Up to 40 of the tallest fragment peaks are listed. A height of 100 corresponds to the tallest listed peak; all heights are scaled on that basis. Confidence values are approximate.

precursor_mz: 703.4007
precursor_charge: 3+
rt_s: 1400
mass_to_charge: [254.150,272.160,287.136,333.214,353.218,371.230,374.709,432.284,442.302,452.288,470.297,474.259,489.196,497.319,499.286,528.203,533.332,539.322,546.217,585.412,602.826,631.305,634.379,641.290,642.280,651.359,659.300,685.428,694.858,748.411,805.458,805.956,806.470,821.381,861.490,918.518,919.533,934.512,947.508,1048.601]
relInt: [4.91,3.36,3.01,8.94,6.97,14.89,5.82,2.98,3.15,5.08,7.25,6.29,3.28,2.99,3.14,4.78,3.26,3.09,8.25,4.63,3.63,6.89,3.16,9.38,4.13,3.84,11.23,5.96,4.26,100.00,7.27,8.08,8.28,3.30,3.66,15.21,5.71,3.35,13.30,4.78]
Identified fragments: y4+ 497.319, y5+ 634.379, y8+ 947.508, y8++ 474.259, y14++ 805.458, b3+ 371.230, b5+ 499.286, b8+ 806.470, b10+ 1048.601, y13-NH3++ 748.411, b3-H2O+ 353.218, y14++ isotope 805.956
Possible identities:
1. KLEGAPPLLELPTDHPRPK	90%
Elemental formula: C96H158N26O27 | Calculated monoisotopic mass: 2107.1790 Da | Precursor error: +0.6 ppm | Matched intensity: 54% | Bonds covered: 7 of 18 | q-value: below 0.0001 | Protein's organism: Myxococcus xanthus | Order not shown by the fragments: K1-E3, G4-A5, P6-L8, L9-E10, P12-D14, P16-K19

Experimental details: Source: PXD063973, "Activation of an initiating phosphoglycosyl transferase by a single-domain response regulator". Organism(s): Myxococcus xanthus DK 1622. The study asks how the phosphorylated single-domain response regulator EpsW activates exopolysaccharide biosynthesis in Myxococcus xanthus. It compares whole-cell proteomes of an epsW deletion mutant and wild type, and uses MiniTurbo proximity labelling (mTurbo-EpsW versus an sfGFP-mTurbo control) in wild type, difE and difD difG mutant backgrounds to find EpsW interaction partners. enzyme=trypsin. Peptides were fragmented with HCD and the spectra were recorded on Orbitrap Exploris 480.